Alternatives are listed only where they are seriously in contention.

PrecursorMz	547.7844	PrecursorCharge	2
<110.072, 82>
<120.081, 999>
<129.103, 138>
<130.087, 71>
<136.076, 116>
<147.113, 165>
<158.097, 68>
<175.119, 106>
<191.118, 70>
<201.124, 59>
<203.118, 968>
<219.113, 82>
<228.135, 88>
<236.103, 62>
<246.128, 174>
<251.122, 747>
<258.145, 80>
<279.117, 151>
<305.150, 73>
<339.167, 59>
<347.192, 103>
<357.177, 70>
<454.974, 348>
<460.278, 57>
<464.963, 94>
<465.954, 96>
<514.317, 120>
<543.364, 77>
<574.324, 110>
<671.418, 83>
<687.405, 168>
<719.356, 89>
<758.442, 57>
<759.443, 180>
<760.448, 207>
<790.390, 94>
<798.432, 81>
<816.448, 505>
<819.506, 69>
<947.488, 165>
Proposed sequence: FMELNLAQ[+0.9840]K (0.99)
Mods: deamidation on Q8
Chemical formula: C49H79N11O15S
Calculated monoisotopic mass: 1093.5478 Da
Precursor mass error: +5.9 ppm
Source protein: Prefoldin subunit 3 (VBP1, P61758)
Protein positions: 62-70
Organism: Homo sapiens
Identified fragments:
120.081  imm(F)
129.103  y1-H2O
130.087  y1-NH3
147.113  y1
228.135  int LN
251.122  a2
258.145  y2-H2O
279.117  b2
339.167  int ELN-H2O
347.192  y3
357.177  int ELN
460.278  y4
574.324  y5
687.405  y6
798.432  y7-H2O
816.448  y7
947.488  y8

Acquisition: Taxonomy: Homo sapiens. Experimental condition: strain: HEK293T; material: cells; method: Q Exactive, data-dependent MS/MS. The sample was digested using trypsin. MS/MS fragmentation: HCD.